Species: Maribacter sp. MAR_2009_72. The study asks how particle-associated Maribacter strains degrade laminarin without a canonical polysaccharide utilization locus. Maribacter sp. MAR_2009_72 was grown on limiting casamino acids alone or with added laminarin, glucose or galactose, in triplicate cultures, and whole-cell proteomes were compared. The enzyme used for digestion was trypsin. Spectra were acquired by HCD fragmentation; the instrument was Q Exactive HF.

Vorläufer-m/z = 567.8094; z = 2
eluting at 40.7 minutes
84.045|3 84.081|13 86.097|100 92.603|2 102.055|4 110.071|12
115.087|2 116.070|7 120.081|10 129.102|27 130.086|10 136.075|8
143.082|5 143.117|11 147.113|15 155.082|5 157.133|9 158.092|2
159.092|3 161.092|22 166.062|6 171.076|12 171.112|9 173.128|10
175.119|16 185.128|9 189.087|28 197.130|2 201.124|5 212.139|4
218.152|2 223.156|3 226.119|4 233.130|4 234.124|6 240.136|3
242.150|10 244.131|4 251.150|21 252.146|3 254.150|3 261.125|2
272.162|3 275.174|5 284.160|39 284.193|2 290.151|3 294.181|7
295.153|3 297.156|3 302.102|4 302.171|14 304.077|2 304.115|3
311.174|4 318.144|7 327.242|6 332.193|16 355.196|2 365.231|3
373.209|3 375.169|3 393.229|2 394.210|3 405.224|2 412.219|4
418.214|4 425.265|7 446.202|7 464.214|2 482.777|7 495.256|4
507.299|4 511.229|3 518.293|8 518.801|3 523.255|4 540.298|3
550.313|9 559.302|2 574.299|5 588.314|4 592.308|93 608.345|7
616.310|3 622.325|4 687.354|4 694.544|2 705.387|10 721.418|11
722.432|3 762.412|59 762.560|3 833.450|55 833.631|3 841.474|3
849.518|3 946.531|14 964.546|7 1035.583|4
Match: TSLAGLPYGGAK (near certain)
Molecular formula: C51H83N13O16 | Error: -3.4 ppm | Share of listed intensity explained: 68% | Bond coverage: 10 of 11 | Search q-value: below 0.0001 | Measured neutral mass: 1133.604 Da | Residues whose order the peaks leave open: T1-S2
Labelled peaks:
imm(L/I) 86.097
y6 592.308
y8 762.412
y9 833.450
b3-H2O 284.160
b2 189.087
y1-H2O 129.102
a2 161.092
y4 332.193
y1 147.113
y10 946.531
b3 302.171
imm(K-NH3) 84.081
b2-H2O 171.076
GL-CO internal 143.117
LAG internal 242.150
y7 705.387
y1-NH3 130.086
LA-CO internal 157.133
LA internal 185.128
GL internal 171.112
imm(Y) 136.075
PYGGA internal 446.202
PYG internal 318.144
y3 275.174
y2-NH3 201.124
y5 495.256
b5-H2O 412.219
PY-CO internal 233.130
PYGG internal 375.169
SLA-H2O internal 254.150
b4 373.209
SLA internal 272.162
y2 218.152
PY internal 261.125
precursor-NH3 2+ 559.302
b4-H2O 355.196